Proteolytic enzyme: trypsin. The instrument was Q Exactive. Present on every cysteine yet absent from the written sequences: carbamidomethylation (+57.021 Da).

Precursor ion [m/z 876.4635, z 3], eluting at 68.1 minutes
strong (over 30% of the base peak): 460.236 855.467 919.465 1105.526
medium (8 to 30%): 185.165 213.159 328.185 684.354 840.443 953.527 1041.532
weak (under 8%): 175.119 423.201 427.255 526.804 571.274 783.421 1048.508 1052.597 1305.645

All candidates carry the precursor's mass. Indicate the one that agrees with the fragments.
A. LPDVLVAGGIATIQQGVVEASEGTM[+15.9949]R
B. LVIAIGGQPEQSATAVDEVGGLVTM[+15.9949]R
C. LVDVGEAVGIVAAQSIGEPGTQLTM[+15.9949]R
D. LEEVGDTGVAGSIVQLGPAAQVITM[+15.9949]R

Candidate C, LVDVGEAVGIVAAQSIGEPGTQLTM[+15.9949]R.

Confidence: 0.98
What each peak is:
175.119	y1
185.165	a2
213.159	b2
328.185	b3
423.201	y3
427.255	b4
460.236	y8(2+)
684.354	b7
783.421	b8
840.443	b9
855.467	y8-CH4SO
919.465	y8
953.527	b10
1041.532	y10-CH4SO
1048.508	y9
1052.597	b11
1105.526	y10
1305.645	y12